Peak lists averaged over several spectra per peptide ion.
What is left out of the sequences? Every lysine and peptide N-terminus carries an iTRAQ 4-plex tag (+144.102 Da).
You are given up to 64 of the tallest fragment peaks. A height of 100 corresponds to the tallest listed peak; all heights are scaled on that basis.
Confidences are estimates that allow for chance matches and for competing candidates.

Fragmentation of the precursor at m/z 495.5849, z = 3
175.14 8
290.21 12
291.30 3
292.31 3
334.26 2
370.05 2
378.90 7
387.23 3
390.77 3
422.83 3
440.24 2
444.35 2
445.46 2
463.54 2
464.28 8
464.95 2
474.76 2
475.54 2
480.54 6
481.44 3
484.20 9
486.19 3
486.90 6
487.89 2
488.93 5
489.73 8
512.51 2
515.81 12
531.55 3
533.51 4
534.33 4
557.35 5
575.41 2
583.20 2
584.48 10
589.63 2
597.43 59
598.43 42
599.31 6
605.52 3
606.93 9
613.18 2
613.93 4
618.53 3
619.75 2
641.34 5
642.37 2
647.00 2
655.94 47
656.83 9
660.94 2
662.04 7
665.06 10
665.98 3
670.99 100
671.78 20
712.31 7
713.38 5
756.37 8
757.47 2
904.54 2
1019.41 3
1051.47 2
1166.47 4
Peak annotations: 175.14 y(1), 290.21 y(2), 575.41 y(4), 387.23 y(6) 2+, 422.83 y(7) 2+, 515.81 y(8) 2+, 597.43 y(9) 2+, 292.31 b(1), 641.34 b(3), 712.31 b(4), 655.94 b(9) 2+, 557.35 y(4)-H2O, 642.37 b(3) M+1
Peptide matches:
1) FYWAPTREDR, probability 0.99
Modified residues: only the fixed ones; Chemical formula: C66[13C]3H97N18[15N]O18; Matched intensity: 32%; Backbone bonds with an ion: 7 of 9; Source protein: Ribulose bisphosphate carboxylase/oxygenase activase, chloroplastic (RCA, P10896); Protein's organism: Arabidopsis thaliana

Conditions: The sample material stems from Arabidopsis thaliana. Ions fragmented via CID. The fragment scans are low resolution (about ±0.5 m/z).